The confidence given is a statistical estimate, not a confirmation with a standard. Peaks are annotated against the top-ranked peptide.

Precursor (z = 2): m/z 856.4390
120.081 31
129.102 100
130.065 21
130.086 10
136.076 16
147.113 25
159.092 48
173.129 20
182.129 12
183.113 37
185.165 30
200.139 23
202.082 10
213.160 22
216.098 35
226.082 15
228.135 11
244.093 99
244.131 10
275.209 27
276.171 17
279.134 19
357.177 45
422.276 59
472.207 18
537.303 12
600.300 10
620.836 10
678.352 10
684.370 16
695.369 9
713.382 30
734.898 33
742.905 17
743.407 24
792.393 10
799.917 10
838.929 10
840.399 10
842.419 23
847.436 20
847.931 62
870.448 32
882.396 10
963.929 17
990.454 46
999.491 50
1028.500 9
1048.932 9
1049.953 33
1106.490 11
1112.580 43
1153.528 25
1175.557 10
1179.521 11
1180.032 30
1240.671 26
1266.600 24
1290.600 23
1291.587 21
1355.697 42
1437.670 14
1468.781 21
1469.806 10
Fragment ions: 147.113 is y1; 275.209 is y2; 422.276 is y3; 537.303 is y4; 684.370 is y5; 870.448 is y6; 999.491 is y7; 1112.580 is y8; 1240.671 is y9; 620.836 is y9²⁺; 1355.697 is y10; 678.352 is y10²⁺; 1468.781 is y11; 734.898 is y11²⁺; 244.093 is b2; 357.177 is b3; 472.207 is b4; 600.300 is b5; 713.382 is b6; 842.419 is b7; 1028.500 is b8; 1175.557 is b9; 1290.600 is b10; 1437.670 is b11; 129.102 is y1-H2O; 130.086 is y1-NH3; 226.082 is b2-H2O; 695.369 is b6-H2O; 216.098 is a2; 847.436 is precursor-H2O²⁺; 847.931 is precursor-NH3²⁺; 244.131 is int DK; 276.171 is int FK; 120.081 is immonium F; 159.092 is immonium W
Best hit: NEIDKIEWFDFKK - 99%
Chemical formula: C81H118N18O23
Calculated mass: 1710.8617 Da
Intensity explained: 66%
Cleavages seen: 11 of 12
Taxon: Saccharomyces cerevisiae
Precursor neutral mass: 1710.863 Da
Order taken from the database: N1-E2

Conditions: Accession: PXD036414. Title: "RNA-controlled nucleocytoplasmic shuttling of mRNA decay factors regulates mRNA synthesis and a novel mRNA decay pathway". The sample comes from Saccharomyces cerevisiae. Sample details: treatment: anti-FLAG pull-down (bait Xrn1-FLAG); extract: SDS-PAGE in-gel tryptic digest. The sample was digested using trypsin. Spectra from Q Exactive, fragmentation method HCD.